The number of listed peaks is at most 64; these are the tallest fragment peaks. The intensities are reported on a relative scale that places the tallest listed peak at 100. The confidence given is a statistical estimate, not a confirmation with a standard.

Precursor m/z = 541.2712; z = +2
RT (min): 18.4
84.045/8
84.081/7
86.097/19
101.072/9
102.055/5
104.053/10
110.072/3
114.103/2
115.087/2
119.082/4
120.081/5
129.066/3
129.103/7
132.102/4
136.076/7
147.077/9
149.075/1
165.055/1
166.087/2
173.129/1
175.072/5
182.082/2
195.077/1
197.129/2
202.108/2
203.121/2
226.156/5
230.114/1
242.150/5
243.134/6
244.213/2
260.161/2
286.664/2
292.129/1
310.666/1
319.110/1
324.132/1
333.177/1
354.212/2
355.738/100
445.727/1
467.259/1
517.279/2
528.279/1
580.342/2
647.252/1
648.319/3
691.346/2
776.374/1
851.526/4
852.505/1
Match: SSPKQYMQL - near certain
Theoretical neutral mass: 1080.5274 Da; Cleavages seen: 5 of 8; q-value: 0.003; Species: Homo sapiens; Measured neutral mass: 1080.528 Da
Annotation:
m/z 86.097: immonium L/I
m/z 104.053: immonium M
m/z 101.072: immonium Q
m/z 147.077: a2
m/z 84.045: immonium Q-NH3
m/z 136.076: immonium Y
m/z 84.081: immonium K-NH3
m/z 243.134: y2-NH3
m/z 175.072: b2
m/z 242.150: y2-H2O
m/z 132.102: y1
m/z 648.319: int. PKQYM
m/z 517.279: int. PKQY
m/z 691.346: b6
m/z 354.212: int. PKQ
m/z 260.161: y2
m/z 528.279: b5
m/z 776.374: int. PKQYMQ
m/z 445.727: y7-NH3 2+

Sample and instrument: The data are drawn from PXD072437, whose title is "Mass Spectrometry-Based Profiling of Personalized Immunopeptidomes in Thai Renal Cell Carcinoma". In terms of species, the sample is from Homo sapiens. Recorded for this sample: material: kidney tumour tissue; clinical group: renal cell carcinoma; extract: HLA class I immunopeptides (W6/32 immunoprecipitation); fraction: 2. Enzyme: none (no digestion step). Measured on Q Exactive HF.